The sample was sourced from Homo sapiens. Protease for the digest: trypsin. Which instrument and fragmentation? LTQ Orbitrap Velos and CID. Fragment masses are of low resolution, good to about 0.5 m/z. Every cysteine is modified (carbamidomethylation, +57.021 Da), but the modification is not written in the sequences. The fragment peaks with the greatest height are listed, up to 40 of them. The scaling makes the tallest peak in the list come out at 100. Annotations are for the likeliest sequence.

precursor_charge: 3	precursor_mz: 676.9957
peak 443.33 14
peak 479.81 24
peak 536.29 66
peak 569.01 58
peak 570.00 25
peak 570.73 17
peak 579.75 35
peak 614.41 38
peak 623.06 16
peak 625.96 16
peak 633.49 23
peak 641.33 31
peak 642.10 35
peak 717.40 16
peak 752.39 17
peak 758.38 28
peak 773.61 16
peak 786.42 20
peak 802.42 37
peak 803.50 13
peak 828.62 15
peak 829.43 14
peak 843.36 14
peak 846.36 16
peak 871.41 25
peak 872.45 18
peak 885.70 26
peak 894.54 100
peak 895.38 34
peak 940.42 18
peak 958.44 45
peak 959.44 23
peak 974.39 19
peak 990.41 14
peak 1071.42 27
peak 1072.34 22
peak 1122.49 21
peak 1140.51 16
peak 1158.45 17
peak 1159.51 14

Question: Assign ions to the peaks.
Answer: 894.54 y15^2+, 536.29 y9^2+, 958.44 b8 or y16^2+, 614.41 b11^2+, 802.42 y6, 579.75 y10^2+, 758.38 b6, 1071.42 y9, 871.41 b7, 479.81 b8^2+, 1072.34 y9 isotope, 974.39 y8, 872.45 b7 isotope, 940.42 b8-18, 570.73 y10-18^2+, 1158.45 y10, 773.61 y13^2+, 443.33 y3, 1159.51 y10 isotope, 803.50 y6 isotope

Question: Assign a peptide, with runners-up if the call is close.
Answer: IQLEHHISPGDFPDCQK[+8.0142] (confidence 0.99)

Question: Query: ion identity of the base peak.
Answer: m/z 894.54 represents y15^2+, namely the last 15 residues (LEHHISPGDFPDCQK), charge 2+.

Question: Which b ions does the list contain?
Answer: b6, b7, b8 and b11.